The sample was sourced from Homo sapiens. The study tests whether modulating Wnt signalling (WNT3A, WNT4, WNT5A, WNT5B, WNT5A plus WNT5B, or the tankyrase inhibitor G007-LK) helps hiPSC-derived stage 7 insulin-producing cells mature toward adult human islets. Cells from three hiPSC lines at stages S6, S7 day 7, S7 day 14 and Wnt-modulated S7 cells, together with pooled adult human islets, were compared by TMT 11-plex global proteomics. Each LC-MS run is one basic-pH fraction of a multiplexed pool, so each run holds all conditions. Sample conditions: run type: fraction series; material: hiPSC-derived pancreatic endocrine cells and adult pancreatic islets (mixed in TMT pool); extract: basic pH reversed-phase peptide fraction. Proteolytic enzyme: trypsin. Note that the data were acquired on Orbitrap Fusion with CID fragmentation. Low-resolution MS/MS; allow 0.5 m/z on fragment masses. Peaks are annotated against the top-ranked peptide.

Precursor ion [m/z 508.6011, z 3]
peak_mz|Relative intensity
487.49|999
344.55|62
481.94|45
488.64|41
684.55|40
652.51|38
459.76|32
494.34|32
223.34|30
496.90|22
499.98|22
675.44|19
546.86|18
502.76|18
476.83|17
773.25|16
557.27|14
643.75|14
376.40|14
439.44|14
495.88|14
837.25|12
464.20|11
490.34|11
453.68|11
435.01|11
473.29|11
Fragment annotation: 223.34 [y3++]; 344.55 [y5++]
Suggested sequence: (tmt)-LM(ox)MSELENRR
Estimated confidence: 0.80
Other candidates: (tmt)-LMM(ox)SELENRR (0.10)
These differ only in where the modification sits.
Precursor neutral mass: 1522.781 Da